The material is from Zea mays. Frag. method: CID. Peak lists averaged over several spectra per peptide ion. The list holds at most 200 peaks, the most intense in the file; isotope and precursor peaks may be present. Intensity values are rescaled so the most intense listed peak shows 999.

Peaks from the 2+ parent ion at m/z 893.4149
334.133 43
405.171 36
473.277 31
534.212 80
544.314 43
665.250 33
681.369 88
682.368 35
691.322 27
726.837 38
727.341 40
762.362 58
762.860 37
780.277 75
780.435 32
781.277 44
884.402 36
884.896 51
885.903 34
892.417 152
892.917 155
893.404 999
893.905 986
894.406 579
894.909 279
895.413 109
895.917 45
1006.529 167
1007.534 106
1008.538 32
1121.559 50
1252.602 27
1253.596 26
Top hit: DFAAEMDPEVHALNAR (high, 99%)
Elemental formula: C76H116N22O26S
Calculated mass: 1784.8152 Da
Stretches of unproven order: D1-F2, P8-E9, L13-R16
Ion assignments:
473.277	y4
544.314	y5 +A
681.369	y6 +H
780.435	y7 +V
1006.529	y9 +PE
1121.559	y10 +D
1252.602	y11 +M
691.322	y12^2 +E
726.837	y13^2 +A
762.362	y14^2 +A
334.133	b3 +DFA
405.171	b4 +A
534.212	b5 +E
665.250	b6 +M
780.277	b7 +D
884.402	precursor-H2O^2
884.896	precursor-NH3^2
893.404	precursor^2
682.368	y6 13C
727.341	y13^2 13C
762.860	y14^2 13C
781.277	b7 13C
893.905	precursor^2 13C
894.406	precursor^2 13C2
894.909	precursor^2 13C3
1007.534	y9 13C
1008.538	y9 13C2
1253.596	y11 13C